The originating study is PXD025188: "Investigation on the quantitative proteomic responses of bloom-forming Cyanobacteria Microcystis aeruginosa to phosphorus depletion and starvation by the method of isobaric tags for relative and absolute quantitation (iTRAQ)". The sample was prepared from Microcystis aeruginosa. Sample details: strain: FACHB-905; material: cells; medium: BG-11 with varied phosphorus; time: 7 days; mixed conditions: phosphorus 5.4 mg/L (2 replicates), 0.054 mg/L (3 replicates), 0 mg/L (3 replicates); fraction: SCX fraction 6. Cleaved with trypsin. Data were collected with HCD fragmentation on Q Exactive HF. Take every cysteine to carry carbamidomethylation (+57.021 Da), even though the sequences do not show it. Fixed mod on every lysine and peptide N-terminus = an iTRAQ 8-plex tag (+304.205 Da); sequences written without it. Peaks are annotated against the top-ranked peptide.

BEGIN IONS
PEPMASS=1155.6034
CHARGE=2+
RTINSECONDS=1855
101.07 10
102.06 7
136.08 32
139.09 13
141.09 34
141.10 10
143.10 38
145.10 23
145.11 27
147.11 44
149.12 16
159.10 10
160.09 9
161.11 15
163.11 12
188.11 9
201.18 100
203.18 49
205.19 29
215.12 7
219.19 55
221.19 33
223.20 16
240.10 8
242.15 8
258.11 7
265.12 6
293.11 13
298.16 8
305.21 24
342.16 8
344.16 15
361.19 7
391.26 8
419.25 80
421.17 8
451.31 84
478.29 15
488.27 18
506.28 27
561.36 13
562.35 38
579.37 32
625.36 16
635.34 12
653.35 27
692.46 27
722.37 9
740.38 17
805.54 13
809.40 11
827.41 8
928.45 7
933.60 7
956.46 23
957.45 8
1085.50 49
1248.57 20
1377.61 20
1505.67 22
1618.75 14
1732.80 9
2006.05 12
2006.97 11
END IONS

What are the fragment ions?
* 451.31 = y1 +K
* 579.37 = y2 +Q
* 692.46 = y3 +I
* 805.54 = y4 +L
* 933.60 = y5 +Q
* 419.25 = b1 +N
* 506.28 = b2 +S
* 653.35 = b3 +F
* 740.38 = b4 +S
* 827.41 = b5 +S
* 956.46 = b6 +E
* 1085.50 = b7 +E
* 1248.57 = b8 +Y
* 1377.61 = b9 +E
* 1505.67 = b10 +Q
* 1618.75 = b11 +L
* 561.36 = y2-H2O
* 562.35 = y2-NH3
* 488.27 = b2-H2O
* 635.34 = b3-H2O
* 722.37 = b4-H2O
* 809.40 = b5-H2O
* 391.26 = a1
* 478.29 = a2
* 625.36 = a3
* 240.10 = internal-EQ-H2O
* 242.15 = internal-QL
* 258.11 = internal-EQ
* 265.12 = internal-EY-CO
* 293.11 = internal-EY
* 421.17 = internal-YEQ
* 101.07 = imm. Q
* 102.06 = imm. E
* 136.08 = imm. Y
* 305.21 = cleaved tag

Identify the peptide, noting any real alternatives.
NSFSSEEYEQLIQK
Assignment confidence: 0.99
Not ruled out: none in contention

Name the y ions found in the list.
y1, y2, y3, y4 and y5.

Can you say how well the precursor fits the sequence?
The error is -3.4 ppm, given a calculated m/z of 1155.6073.